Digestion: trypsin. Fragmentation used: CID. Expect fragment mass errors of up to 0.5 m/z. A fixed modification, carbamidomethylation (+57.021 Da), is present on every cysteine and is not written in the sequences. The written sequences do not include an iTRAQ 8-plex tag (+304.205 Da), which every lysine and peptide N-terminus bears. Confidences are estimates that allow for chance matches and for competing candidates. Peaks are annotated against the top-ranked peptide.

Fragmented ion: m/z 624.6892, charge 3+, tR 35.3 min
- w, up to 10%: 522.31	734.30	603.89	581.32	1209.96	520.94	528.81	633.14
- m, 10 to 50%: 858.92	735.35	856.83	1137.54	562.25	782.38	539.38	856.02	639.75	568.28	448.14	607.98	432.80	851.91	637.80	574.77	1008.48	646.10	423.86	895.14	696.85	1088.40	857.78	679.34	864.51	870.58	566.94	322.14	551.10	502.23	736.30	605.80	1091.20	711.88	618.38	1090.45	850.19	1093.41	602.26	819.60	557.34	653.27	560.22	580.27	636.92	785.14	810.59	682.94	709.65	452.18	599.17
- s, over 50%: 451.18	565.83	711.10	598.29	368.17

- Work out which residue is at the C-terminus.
  Lysine, K.

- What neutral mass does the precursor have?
  (m/z − 1.00728) × 3 = 1871.046 Da.

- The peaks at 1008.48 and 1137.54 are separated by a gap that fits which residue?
  Observed difference: 129.06. Matching residue: glutamate (E). Residue mass: 129.04.

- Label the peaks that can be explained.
  m/z 451.18: y1 +K
m/z 598.29: y2 +F
m/z 735.35: y3 +H
m/z 368.17: y3^2+
m/z 864.51: y4 +E
m/z 432.80: y4^2+
m/z 653.27: y8^2+
m/z 782.38: b4
m/z 448.14: b5^2+ +L
m/z 1008.48: b6 +L
m/z 1137.54: b7 +E
m/z 637.80: b8^2+ +H
m/z 580.27: y2-H2O
m/z 560.22: b7-H2O^2+
m/z 539.38: a2
m/z 711.10: y9^2+ or b9^2+
m/z 599.17: y2 isotope
m/z 736.30: y3 isotope

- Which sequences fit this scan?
  FDTNLLEHFK - near certain

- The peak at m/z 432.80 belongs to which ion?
  The ion observed at m/z 432.80 is y4^2+. It represents the last 4 residues (EHFK), charge 2+.

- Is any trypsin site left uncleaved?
  No site was missed.